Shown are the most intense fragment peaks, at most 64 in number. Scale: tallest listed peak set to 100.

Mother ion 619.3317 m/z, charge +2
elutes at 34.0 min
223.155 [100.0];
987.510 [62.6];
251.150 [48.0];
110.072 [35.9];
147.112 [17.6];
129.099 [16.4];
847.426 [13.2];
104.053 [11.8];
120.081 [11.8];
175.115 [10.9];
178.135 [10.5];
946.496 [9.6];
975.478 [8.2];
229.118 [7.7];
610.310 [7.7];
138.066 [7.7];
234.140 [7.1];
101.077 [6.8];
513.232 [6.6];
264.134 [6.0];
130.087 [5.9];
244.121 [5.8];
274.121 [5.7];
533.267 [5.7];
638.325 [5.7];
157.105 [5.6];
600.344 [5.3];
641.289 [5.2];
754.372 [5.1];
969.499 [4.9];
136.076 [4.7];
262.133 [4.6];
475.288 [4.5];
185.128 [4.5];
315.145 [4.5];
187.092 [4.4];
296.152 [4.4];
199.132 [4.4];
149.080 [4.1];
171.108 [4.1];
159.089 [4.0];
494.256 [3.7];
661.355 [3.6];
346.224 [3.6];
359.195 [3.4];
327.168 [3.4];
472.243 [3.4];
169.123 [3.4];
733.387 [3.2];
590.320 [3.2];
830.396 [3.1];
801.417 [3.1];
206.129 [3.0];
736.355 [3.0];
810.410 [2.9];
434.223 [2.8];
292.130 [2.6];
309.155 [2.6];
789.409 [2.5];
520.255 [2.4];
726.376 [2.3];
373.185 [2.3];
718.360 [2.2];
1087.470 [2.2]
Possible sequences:
1. HIPTQADQLSK (99%)
PTMs: none
Calculated monoisotopic mass: 1236.6463 Da
Mass error: +2.1 ppm
Cleavages seen: 7 of 10
Protein match: ARF guanine nucleotide exchange factor 1 (ARFGEF1, A0A8V0XC58)
Position in protein: 262-272
Protein's organism: Gallus gallus
Measured neutral mass: 1236.649 Da
Order not shown by the fragments: H1-I2, P3-T4, Q8-L9
Fragment annotation:
  110.072 imm. H
  130.087 y1-NH3
  147.112 y1
  223.155 a2
  234.140 y2
  251.150 b2
  309.155 internal PTQ-H2O
  327.168 internal PTQ
  373.185 b7-H2O²⁺
  475.288 y4
  494.256 y9²⁺
  513.232 internal PTQAD
  590.320 y5
  641.289 internal PTQADQ
  661.355 y6
  789.409 y7
  969.499 y9-H2O
  987.510 y9

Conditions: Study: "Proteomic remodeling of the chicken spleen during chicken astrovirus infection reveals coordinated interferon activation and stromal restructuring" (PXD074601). The sample is from Gallus gallus. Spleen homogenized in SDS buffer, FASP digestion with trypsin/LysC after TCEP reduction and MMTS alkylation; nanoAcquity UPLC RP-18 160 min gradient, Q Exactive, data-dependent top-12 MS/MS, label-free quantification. The sample: strain: specific-pathogen-free White Leghorn; material: spleen; time: 4 days post-infection. The sample was digested using trypsin. Data were collected on Q Exactive.